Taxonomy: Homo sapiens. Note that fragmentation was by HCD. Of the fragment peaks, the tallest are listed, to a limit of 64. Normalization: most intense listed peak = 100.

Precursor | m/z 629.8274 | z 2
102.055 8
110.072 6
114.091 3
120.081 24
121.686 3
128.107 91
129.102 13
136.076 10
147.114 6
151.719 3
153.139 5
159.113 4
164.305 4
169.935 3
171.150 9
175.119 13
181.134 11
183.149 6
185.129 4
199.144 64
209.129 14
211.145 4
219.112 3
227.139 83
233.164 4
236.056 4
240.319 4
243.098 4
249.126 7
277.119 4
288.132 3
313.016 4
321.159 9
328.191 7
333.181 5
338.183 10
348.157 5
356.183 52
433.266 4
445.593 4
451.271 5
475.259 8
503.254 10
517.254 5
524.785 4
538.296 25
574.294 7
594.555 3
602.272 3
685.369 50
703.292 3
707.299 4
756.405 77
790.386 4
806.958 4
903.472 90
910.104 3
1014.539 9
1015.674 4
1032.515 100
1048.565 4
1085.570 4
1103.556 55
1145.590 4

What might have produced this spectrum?
[Acetyl]-LAEFAFSLYR (almost certain, 99%)

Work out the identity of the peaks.
* 175.119 = y1
* 338.183 = y2
* 451.271 = y3
* 538.296 = y4
* 685.369 = y5
* 756.405 = y6
* 903.472 = y7
* 1032.515 = y8
* 1103.556 = y9
* 227.139 = b2
* 356.183 = b3
* 503.254 = b4
* 574.294 = b5
* 321.159 = y2-NH3
* 209.129 = b2-H2O
* 790.386 = b7-H2O
* 128.107 = a1
* 199.144 = a2
* 328.191 = a3
* 475.259 = a4
* 219.112 = int(FA)
* 249.126 = int(EF-CO)
* 277.119 = int(EF)
* 348.157 = int(AEF)
* 102.055 = imm(E)
* 120.081 = imm(F)
* 136.076 = imm(Y)